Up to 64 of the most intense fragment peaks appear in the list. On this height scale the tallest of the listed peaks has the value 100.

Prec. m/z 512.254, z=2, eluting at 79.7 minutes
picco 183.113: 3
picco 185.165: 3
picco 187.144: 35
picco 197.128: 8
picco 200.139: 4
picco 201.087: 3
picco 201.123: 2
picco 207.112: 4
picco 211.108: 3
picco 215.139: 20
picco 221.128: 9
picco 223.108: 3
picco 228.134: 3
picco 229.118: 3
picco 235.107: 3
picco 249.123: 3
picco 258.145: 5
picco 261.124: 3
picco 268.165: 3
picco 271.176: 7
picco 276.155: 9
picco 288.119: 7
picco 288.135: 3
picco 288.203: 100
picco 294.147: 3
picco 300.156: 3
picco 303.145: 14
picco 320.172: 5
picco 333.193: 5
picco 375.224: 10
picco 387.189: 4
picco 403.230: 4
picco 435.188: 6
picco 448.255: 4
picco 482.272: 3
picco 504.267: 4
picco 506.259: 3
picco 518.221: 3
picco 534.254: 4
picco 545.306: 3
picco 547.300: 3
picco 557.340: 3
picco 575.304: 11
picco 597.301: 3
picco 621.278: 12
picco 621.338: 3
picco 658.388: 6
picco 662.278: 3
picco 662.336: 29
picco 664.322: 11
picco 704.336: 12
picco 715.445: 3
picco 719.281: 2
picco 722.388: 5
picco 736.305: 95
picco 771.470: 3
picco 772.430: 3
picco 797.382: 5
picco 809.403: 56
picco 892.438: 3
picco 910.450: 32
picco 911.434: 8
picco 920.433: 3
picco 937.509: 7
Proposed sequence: YRWDDIR, probability 0.98
Elemental formula: C46H66N14O13; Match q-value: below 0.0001; Protein match: Uncharacterized protein (CT1320.1, Q4W544); Location: 116-122; Residues whose order the peaks leave open: Y1-R2, W3-D4, I6-R7
Matched peaks:
271.176 → y2-NH3
288.203 → y2
303.145 → b2-NH3
320.172 → b2
403.230 → y3
621.278 → b4
704.336 → y5
719.281 → b5-NH3
736.305 → b5
Looks chimeric with: ITFSAEVEK (2+), giving b2 215.139, y2 276.155, y3 375.224, y4 504.267, y5 575.304, y6 662.336, y7 809.403, y8 910.450

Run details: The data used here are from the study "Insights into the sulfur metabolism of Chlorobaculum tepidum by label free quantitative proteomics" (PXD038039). The sample material stems from Chlorobaculum tepidum TLS. The protease used was trypsin. Frag. method: HCD.